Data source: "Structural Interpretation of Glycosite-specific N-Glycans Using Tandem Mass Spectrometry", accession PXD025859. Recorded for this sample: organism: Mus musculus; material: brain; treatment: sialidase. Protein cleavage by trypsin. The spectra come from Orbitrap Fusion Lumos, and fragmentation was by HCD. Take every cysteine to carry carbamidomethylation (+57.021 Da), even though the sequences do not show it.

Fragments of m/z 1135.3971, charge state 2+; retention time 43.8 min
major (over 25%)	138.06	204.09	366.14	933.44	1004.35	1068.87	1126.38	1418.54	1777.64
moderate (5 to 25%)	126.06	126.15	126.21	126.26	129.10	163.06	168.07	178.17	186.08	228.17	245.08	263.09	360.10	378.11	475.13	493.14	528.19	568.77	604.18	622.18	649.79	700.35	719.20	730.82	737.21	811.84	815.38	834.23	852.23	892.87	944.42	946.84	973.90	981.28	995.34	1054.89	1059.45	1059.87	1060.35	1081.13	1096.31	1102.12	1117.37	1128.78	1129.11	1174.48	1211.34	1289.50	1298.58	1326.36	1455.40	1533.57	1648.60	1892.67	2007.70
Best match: VKLDEDDEDDDEDDEDDED (secure)
PTMs: none | Molecular formula: C86H124N20O52 | Calculated monoisotopic mass: 2268.7673 Da | Share of listed intensity explained: 57% | Backbone bonds with an ion: 14 of 18 | Neutral mass: 2268.780 Da | Cleavage: one end was not made by the enzyme
Peak assignments: y2 at 263.09, y3 at 378.11, y4 at 493.14, y5 at 622.18, y6 at 737.21, y7 at 852.23, y8 at 981.28, y9 at 1096.31, y10 at 1211.34, y11 at 1326.36, y12 at 1455.40, b2 at 228.17, b6 at 700.35, b7 at 815.38, b8 at 944.42, b9 at 1059.45, b10 at 1174.48, b11 at 1289.50, b12 at 1418.54, b13 at 1533.57, b14 at 1648.60, b15 at 1777.64, b16 at 1892.67, b16++ at 946.84, b17 at 2007.70, b17++ at 1004.35, b18++ at 1068.87, y2-H2O at 245.08, y3-H2O at 360.10, y4-H2O at 475.13, y5-H2O at 604.18, y6-H2O at 719.20, y7-H2O at 834.23, b17-H2O++ at 995.34, b18-H2O++ at 1059.87, b18-NH3++ at 1060.35, precursor-H2O++ at 1126.38